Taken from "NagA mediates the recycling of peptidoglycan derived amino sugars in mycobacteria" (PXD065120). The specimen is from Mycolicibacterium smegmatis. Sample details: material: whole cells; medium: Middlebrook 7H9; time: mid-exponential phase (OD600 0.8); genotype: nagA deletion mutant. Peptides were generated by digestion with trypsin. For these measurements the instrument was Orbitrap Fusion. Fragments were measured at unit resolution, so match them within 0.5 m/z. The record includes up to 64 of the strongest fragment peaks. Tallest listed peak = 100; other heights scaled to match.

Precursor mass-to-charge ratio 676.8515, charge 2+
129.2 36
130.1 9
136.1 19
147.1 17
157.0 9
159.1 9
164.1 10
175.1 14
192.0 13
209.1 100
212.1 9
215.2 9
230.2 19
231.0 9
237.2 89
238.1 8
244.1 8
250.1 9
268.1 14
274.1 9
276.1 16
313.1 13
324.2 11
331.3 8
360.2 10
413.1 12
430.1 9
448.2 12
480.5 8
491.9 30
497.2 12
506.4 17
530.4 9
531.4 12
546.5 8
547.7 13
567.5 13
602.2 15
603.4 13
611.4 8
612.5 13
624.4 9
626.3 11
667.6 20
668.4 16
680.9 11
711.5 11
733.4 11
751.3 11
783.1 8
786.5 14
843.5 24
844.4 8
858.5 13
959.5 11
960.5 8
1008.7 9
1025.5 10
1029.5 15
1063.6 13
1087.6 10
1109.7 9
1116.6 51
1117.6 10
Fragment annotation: 147.1 [y1], 786.5 [y8], 843.5 [y9], 1029.5 [y10], 1116.6 [y11], 237.2 [b2], 324.2 [b3], 129.2 [y1-18], 733.4 [b7-18], 209.1 [a2], 159.1 [imm. W], 844.4 [y9 isotope], 1117.6 [y11 isotope]
Best match: HVSWGPSPSTVAK
Estimated probability: 0.99
Modifications: none; Elemental formula: C61H93N17O18; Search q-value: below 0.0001; Source protein: Acyltransferase papA2 (MSMEI_4611, I7GCT1); Taxon: Mycolicibacterium smegmatis; Neutral mass: 1351.688 Da